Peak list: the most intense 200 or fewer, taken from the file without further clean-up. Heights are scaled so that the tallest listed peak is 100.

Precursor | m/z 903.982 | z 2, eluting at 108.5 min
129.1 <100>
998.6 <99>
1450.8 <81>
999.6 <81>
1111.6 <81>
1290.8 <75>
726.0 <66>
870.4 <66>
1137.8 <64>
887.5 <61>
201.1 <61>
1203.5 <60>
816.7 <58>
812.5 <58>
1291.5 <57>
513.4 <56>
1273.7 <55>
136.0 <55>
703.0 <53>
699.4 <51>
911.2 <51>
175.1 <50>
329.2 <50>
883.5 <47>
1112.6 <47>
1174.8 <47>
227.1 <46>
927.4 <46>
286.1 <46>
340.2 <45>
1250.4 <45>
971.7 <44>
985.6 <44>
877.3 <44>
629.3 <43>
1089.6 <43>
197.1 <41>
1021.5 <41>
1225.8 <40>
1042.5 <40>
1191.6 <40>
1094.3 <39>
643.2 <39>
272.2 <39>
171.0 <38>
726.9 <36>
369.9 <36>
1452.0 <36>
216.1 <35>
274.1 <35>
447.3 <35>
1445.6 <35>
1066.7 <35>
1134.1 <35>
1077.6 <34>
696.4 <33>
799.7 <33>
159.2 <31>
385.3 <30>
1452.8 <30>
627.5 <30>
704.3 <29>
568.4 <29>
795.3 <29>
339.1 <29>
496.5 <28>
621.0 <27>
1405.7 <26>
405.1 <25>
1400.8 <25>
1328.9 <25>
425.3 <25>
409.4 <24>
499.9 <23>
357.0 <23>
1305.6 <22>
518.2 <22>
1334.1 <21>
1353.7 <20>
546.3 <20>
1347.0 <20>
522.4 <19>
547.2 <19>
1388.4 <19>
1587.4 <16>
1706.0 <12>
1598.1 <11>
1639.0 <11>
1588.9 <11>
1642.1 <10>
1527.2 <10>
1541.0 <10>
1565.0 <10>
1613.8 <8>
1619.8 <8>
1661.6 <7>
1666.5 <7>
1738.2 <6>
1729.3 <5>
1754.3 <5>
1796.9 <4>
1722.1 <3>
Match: LDGAPELLDALADQLPR (firm, 99%)
Molecular formula: C79H131N21O27
Monoisotopic mass: 1805.9523 Da
Intensity explained: 29%
Backbone bonds with an ion: 12 of 16
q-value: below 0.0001
Source protein: Fibrinogen C domain-containing protein 1 (Fibcd1, A2AV25)
Protein positions: 128-144
Observed mass: 1805.949 Da
Residues the ladder does not order: L1-G3, E6-L7, A12-D13
Assigned peaks:
| m/z | ion |
|---|---|
| 175.1 | y1 |
| 201.1 | a2 |
| 272.2 | y2 |
| 286.1 | b3 |
| 329.2 | a4 |
| 339.1 | b4-H2O |
| 357.0 | b4 |
| 385.3 | y3 |
| 499.9 | y9++ |
| 513.4 | y4 |
| 696.4 | b7 |
| 699.4 | y6 |
| 726.0 | y13++ |
| 812.5 | y7 |
| 883.5 | y8 |
| 998.6 | y9 |
| 1111.6 | y10 |
| 1112.6 | y10 iso1 |
| 1353.7 | y12 |
| 1405.7 | b14-NH3 |
| 1450.8 | y13 |
| 1452.0 | y13 iso1 |

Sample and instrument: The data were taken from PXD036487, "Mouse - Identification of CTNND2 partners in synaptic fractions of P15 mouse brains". The sample was obtained from Mus musculus. Conditions of this sample: strain: Swiss; material: brain synaptic membrane fraction; time: postnatal day 15. The peptides result from digestion with trypsin. Instrument: Orbitrap Fusion, HCD. Low-resolution MS/MS; allow 0.5 m/z on fragment masses.